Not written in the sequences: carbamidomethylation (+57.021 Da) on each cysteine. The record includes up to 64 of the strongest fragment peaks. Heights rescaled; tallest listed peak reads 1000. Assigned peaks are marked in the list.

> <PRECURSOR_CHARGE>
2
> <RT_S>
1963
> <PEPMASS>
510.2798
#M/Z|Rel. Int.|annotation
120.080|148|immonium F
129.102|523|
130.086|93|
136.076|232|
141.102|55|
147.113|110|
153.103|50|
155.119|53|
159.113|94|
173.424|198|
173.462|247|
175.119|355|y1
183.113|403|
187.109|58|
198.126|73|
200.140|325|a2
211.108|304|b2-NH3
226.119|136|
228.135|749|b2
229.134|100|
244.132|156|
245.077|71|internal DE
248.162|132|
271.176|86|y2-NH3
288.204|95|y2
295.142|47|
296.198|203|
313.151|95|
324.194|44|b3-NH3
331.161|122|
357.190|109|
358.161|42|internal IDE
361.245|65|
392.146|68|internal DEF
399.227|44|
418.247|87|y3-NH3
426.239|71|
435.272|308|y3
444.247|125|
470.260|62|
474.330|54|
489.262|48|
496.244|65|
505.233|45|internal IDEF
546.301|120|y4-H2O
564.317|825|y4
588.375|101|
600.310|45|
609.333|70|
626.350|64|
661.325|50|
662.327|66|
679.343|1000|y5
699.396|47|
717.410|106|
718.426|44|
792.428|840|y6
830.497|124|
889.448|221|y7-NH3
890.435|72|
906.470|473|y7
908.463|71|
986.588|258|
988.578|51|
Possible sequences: {"LNIDEFIR": "high"}
Modified residues: none; Monoisotopic mass: 1018.5447 Da; Bonds covered: 7 of 7; Protein's organism: Fusobacterium nucleatum; Order taken from the database: none

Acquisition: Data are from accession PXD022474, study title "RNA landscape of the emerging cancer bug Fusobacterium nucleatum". Taxon: Fusobacterium nucleatum subsp. nucleatum ATCC 23726. The sample: strain: ATCC 23726. The proteins had been digested by trypsin. Acquired on Orbitrap Fusion with HCD.